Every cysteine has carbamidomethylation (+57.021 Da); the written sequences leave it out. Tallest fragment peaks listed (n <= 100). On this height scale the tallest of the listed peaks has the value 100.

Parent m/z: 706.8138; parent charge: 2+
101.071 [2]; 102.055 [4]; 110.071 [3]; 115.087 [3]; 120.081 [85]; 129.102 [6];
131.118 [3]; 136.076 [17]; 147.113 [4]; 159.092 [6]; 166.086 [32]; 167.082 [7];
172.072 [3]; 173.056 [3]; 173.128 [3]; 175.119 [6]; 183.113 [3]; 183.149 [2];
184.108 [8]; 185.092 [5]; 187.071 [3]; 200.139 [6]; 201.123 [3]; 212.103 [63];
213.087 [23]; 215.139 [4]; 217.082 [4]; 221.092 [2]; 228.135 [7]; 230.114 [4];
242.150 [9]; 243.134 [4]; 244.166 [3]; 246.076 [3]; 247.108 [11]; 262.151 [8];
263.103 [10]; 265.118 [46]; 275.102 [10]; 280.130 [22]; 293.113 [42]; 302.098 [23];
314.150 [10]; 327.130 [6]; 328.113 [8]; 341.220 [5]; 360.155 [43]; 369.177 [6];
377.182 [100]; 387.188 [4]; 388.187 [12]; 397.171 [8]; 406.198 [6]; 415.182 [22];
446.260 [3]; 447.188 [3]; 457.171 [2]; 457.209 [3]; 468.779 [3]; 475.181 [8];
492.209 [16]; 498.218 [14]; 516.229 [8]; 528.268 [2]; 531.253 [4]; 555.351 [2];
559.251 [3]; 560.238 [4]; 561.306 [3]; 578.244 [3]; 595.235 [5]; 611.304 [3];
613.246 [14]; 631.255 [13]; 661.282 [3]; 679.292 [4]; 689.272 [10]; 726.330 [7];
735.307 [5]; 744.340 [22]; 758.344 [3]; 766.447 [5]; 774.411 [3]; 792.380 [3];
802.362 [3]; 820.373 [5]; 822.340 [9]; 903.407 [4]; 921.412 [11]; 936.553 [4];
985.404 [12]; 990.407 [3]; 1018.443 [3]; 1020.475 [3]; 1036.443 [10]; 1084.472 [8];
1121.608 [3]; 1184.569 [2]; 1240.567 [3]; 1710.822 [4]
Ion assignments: y(3)+ at 377.18 | imm. F at 120.08 | int. PN at 212.10 | a(2)+ at 265.12 | y(3)-NH3+ at 360.16 | b(2)+ at 293.11 | y(1)+ at 166.09 | int. N[+0.9840]GE at 302.10 | int. DP at 213.09 | y(2)+ at 280.13 | int. LN[+0.9840]GE at 415.18 | imm. Y at 136.08 | y(4)+ at 492.21 | b(3)-H2O+ at 388.19 | b(8)+ at 921.41 | y(2)-NH3+ at 263.10 | b(6)-H2O+ at 689.27 | b(9)+ at 1036.44 | b(2)-H2O+ at 275.10 | y(4)-NH3+ at 475.18 | int. PN-CO at 184.11 | b(3)+ at 406.20 | int. DPN at 327.13 | b(7)+ at 820.37 | int. DP-CO at 185.09 | a(1)+ at 102.06 | b(5)-H2O+ at 560.24 | int. EL at 243.13 | b(8)-H2O+ at 903.41 | int. LT at 215.14 | int. TD at 217.08 | y(9)-NH3+ at 990.41 | a(7)+ at 792.38 | b(7)-H2O+ at 802.36 | b(5)+ at 578.24 | int. N[+0.9840]G at 173.06 | int. GE at 187.07 | b(9)-H2O+ at 1018.44
Peptide matches:
1. EYLN[+0.9840]GELTDPNF (95%)
Elemental formula: C63H89N13O24; Precursor error: -0.9 ppm; Share of listed intensity explained: 67%; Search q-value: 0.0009; Neutral mass: 1411.613 Da; Residues the ladder does not order: E1-Y2, N4-G5, E6-L7

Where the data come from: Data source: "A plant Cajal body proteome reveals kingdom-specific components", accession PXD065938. The origin of the sample is Nicotiana benthamiana. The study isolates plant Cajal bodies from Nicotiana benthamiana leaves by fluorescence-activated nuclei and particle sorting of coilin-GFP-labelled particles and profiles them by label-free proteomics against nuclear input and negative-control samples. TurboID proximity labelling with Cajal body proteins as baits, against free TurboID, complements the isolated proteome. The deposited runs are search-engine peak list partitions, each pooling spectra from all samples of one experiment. Recorded for this sample: material: leaf nuclear fractions and isolated Cajal bodies; extract: fluorescence-activated sorted nuclei and particles, crosslink reversed; method: label-free, Orbitrap Exploris 480, top20 HCD; pooled peak list. Proteolysis was carried out with trypsin. Peaks come from MaxQuant's processed lists, in which most multiply charged fragments are given as 1+.